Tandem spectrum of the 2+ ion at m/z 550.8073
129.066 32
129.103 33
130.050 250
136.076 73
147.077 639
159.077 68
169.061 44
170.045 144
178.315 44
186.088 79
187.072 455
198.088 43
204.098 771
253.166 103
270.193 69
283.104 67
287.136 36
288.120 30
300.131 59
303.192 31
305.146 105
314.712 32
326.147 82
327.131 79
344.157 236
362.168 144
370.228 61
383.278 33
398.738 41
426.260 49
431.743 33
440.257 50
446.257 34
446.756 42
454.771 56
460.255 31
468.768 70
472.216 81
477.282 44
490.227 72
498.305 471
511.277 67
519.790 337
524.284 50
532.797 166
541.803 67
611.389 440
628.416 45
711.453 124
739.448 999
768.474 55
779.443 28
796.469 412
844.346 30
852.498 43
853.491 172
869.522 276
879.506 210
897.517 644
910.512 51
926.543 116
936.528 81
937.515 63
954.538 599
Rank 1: IRLDIQGTGQ - 99%
Molecular formula: C46H81N15O16
Monoisotopic mass: 1099.5986 Da
Explained intensity: 80%
Source protein: Polymeric immunoglobulin receptor (PIGR, P01833)
Location: 191-200
Organism: Homo sapiens
Neutral mass: 1099.600 Da
Termini: one end was not made by the enzyme
Residues the ladder does not order: I1-R2
Matched peaks: {"129.066": "y1-H2O", "130.050": "y1-NH3", "147.077": "y1", "159.077": "int GT", "186.088": "y2-H2O", "187.072": "y2-NH3", "204.098": "y2", "253.166": "b2-NH3", "270.193": "b2", "287.136": "y3-H2O", "288.120": "y3-NH3", "305.146": "y3", "344.157": "y4-H2O", "362.168": "y4", "370.228": "b6^2", "383.278": "b3", "398.738": "b7^2", "440.257": "b8-H2O^2", "468.768": "b9-H2O^2", "472.216": "y5-H2O", "490.227": "y5", "498.305": "b4", "541.803": "prec-H2O^2", "611.389": "b5", "711.453": "a6", "739.448": "b6", "768.474": "a7", "779.443": "b7-NH3", "796.469": "b7", "869.522": "a8", "879.506": "b8-H2O", "897.517": "b8", "926.543": "a9", "936.528": "b9-H2O", "937.515": "b9-NH3", "954.538": "b9"}

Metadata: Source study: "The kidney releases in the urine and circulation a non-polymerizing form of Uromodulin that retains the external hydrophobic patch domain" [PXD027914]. The sample is from Homo sapiens. Sample conditions: method: Orbitrap Fusion Lumos, trypsin digest, EThcD. Enzyme used for proteolysis: trypsin. Acquired with HCD fragmentation.